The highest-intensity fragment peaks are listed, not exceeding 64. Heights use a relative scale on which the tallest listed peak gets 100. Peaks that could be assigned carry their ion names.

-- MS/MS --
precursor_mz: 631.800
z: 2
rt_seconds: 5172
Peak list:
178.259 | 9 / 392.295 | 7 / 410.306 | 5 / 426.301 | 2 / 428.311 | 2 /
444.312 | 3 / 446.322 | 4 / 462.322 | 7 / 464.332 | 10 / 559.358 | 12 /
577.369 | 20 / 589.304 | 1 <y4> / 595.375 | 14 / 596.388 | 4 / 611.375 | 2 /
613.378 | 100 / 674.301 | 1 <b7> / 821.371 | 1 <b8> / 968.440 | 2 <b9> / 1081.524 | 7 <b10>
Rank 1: VLDSDGSFFLY 0.90
Calculated mass: 1261.5867 Da
Share of listed intensity explained: 6%
Neutral mass: 1261.585 Da
Order not shown by the fragments: V1-S7

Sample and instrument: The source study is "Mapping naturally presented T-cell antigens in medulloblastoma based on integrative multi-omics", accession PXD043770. Species: Homo sapiens. Conditions of this sample: material: brain tumor tissue; clinical group: medulloblastoma; extract: HLA class I immunoprecipitation (W6/32). No protease was added before measurement. Setup: Orbitrap Fusion Lumos, CID.